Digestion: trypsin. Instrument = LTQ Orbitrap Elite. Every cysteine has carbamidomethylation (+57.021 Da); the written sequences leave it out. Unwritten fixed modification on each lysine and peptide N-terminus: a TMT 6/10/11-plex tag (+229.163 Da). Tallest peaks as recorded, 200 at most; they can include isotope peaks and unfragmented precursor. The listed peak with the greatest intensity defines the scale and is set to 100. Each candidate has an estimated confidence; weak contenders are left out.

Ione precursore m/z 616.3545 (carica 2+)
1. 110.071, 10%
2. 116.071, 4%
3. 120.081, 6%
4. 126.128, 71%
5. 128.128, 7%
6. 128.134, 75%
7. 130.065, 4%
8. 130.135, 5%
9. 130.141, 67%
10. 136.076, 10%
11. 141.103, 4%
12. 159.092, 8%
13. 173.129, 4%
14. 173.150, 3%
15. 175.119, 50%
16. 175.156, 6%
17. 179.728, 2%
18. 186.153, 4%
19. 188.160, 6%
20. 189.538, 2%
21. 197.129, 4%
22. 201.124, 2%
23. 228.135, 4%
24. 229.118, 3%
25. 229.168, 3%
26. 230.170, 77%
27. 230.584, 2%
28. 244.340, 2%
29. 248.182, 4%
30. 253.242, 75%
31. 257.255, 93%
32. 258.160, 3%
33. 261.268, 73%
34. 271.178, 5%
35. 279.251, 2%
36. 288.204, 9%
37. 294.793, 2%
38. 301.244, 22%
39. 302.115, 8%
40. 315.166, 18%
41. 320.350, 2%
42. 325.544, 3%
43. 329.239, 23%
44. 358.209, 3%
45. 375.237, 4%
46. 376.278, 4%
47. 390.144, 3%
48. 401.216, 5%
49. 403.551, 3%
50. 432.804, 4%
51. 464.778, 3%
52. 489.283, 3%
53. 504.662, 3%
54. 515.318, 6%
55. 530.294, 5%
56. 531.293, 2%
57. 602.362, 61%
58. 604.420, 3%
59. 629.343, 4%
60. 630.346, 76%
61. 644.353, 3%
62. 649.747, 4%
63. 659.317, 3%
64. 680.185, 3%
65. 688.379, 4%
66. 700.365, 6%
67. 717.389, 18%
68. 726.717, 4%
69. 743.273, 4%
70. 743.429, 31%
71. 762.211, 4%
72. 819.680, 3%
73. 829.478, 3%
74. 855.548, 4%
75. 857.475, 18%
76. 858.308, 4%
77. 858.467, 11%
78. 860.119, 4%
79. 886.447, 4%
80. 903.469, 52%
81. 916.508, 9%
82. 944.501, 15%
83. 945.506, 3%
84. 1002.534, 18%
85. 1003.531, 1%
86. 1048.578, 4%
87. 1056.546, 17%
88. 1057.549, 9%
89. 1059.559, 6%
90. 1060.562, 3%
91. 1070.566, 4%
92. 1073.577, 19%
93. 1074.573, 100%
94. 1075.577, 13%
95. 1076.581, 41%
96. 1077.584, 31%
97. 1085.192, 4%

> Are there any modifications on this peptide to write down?
No.

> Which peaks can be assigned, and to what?
175.12: y1 +R, 288.20: y2 +L, 375.24: y3 +S, 489.28: y4 +N, 602.36: y5 +L, 717.39: y6 +D, 903.47: y7 +W, 329.24: b1 +V, 515.32: b2 +W, 630.35: b3 +D, 743.43: b4 +L, 857.48: b5 +N, 944.50: b6 +S, 271.18: y2-NH3, 358.21: y3-NH3, 700.37: y6-NH3, 886.45: y7-NH3, 301.24: a1, 829.48: a5, 916.51: a6, 315.17: int LNS, 159.09: W immonium, 230.17: whole tag, 126.13: reporter, 128.13: reporter, 128.13: reporter, 130.14: reporter, 130.14: reporter, 945.51: b6 isotope

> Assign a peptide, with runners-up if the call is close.
1) VWDLNSLR (confidence 99%)

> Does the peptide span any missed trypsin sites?
Missed sites: 0.

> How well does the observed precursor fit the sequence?
We calculate m/z 616.3535, so the error is +1.7 ppm.

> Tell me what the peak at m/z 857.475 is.
The peak at m/z 857.475 is b5: the first 5 residues (VWDLN), charge 1+.